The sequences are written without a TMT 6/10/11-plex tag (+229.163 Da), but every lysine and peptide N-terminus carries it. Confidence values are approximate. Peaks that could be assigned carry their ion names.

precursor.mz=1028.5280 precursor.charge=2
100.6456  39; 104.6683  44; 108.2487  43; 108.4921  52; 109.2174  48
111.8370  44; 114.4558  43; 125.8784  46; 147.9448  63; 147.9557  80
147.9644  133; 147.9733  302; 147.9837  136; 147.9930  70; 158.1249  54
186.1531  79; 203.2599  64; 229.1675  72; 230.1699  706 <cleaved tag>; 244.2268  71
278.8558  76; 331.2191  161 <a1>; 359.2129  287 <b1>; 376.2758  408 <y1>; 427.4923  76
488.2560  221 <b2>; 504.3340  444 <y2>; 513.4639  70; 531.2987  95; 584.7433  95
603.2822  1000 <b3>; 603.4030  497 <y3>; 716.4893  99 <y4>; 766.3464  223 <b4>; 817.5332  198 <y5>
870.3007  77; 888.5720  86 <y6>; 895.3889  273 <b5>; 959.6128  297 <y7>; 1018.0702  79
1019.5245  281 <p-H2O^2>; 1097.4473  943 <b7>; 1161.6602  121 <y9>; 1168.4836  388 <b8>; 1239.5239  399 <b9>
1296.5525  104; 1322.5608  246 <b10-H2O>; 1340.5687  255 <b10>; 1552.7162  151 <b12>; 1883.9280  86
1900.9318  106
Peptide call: EEDYESDAATIVQK
Estimated probability: 99%
Other candidates: nothing close
Theoretical neutral mass: 2055.0414 Da
Matched intensity: 77%

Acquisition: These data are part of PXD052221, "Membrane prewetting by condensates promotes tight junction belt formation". Sample: Canis lupus familiaris. Experimental condition: strain: MDCK-II. The digesting enzyme was trypsin. Instrument of acquisition: Orbitrap Fusion Lumos.